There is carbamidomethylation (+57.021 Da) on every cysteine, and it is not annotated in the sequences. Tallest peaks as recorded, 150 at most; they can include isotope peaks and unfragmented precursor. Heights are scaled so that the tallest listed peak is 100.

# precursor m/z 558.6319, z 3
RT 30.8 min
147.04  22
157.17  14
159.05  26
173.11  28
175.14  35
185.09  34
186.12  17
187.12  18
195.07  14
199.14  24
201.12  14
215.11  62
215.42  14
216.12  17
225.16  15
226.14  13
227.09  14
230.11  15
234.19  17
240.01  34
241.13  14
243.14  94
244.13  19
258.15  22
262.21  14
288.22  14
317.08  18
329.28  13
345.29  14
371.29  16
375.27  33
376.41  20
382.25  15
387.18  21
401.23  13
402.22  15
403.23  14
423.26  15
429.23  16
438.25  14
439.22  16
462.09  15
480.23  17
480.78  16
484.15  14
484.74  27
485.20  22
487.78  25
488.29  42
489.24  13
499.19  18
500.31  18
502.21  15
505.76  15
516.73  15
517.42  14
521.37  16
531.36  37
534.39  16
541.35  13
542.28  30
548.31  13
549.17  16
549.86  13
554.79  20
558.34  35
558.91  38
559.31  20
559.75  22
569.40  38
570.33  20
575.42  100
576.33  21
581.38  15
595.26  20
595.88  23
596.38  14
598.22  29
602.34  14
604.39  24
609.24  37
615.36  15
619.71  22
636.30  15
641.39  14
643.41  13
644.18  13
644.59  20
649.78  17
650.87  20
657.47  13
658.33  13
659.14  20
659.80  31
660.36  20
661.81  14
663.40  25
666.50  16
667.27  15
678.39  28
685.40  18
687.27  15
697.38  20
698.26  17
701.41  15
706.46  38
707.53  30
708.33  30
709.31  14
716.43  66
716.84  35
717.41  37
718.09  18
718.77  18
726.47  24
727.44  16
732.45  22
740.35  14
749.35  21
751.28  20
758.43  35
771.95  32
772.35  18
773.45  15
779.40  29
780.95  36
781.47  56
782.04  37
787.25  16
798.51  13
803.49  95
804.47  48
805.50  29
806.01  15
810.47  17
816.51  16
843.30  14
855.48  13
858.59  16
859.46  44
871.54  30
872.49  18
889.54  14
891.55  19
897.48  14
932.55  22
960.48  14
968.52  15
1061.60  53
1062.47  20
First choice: IELEKEEPMSLLSR (99%)
Mods: none
Monoisotopic mass: 1672.8706 Da
Bond coverage: 12 of 13
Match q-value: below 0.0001
Protein: DUF7482 domain-containing protein (Nmar_1753, A9A2X2)
Location: 162-175
Taxon: Nitrosopumilus maritimus
Observed mass: 1672.874 Da
Residues the ladder does not order: E4-K5
Fragment annotation:
575.42,y5+
803.49,y7+
243.14,b2+
716.43,y12++
215.11,a2+
1061.60,y9+
804.47,y7+ isotope
488.29,y4+
706.46,y6+
531.36,y9++
780.95,y13++
175.14,y1+
375.27,y3+
659.80,y11++
871.54,b7+
484.74,b8++
932.55,y8+
576.33,y5+ isotope
1062.47,y9+ isotope
872.49,b7+ isotope
402.22,y7++
225.16,b2-H2O+
968.52,b8+
262.21,y2+
157.17,y1-H2O+
489.24,y4+ isotope

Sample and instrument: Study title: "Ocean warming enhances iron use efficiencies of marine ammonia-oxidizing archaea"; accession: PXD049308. This one is from Nitrosopumilus maritimus SCM1. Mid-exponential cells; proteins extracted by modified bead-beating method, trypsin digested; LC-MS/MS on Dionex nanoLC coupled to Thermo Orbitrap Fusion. Experimental condition: strain: SCM1; material: whole cells; medium: trace metal clean medium with 1 mM ammonia. The proteins underwent trypsin digestion. The peptides were measured on Orbitrap Fusion. MS2 resolution: low (0.5 m/z tolerance).